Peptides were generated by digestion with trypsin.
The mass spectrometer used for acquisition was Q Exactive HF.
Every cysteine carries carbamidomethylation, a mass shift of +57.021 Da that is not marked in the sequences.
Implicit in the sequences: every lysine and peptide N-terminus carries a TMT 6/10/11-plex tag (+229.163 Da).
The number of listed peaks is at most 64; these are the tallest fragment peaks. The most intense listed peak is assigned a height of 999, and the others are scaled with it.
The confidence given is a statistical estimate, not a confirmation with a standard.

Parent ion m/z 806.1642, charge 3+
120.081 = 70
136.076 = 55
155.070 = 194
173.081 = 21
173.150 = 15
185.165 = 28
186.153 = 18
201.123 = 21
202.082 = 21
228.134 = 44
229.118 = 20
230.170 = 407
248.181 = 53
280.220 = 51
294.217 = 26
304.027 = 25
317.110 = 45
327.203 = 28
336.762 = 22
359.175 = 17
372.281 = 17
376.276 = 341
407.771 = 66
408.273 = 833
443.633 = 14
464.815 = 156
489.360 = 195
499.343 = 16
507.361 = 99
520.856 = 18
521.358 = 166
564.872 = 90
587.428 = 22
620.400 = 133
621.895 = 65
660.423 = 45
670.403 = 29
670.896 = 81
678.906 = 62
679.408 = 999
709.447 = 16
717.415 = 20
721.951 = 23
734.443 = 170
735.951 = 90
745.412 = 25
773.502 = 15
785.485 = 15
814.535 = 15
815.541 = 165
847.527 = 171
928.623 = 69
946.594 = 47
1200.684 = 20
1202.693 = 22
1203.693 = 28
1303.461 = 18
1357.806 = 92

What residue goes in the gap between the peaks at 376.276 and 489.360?
For a gap of 113.084, the match is leucine or isoleucine (L/I), with residue mass 113.084.

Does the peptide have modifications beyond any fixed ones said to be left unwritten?
No.

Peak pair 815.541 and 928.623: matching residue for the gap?
Peak-to-peak difference 113.082; matches leucine or isoleucine (L/I), residue mass 113.084.

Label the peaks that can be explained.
{"376.28": "y1 +K", "489.36": "y2 +L", "620.40": "y3 +M", "734.44": "y4 +N", "847.53": "y5 +I", "946.59": "y6 +V", "587.43": "b1 +K", "294.22": "b1++", "815.54": "b3 +LD", "408.27": "b3++", "928.62": "b4 +I", "464.82": "b4++", "521.36": "b5++ +L", "564.87": "b6++ +S", "621.90": "b7++ +N", "1357.81": "b8 +D", "679.41": "b8++", "735.95": "b9++ +L", "785.49": "b10++ +V", "717.42": "y4-NH3", "670.40": "b8-H2O++", "670.90": "b8-NH3++", "201.12": "int. LS", "202.08": "int. SN", "228.13": "int. IN", "229.12": "int. LD", "317.11": "int. SND", "327.20": "int. VIN", "359.18": "int. INM", "230.17": "intact tag"}

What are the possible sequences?
KLDILSNDLVINMLK
Estimated confidence: almost certain

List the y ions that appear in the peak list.
y1, y2, y3, y4, y5 and y6.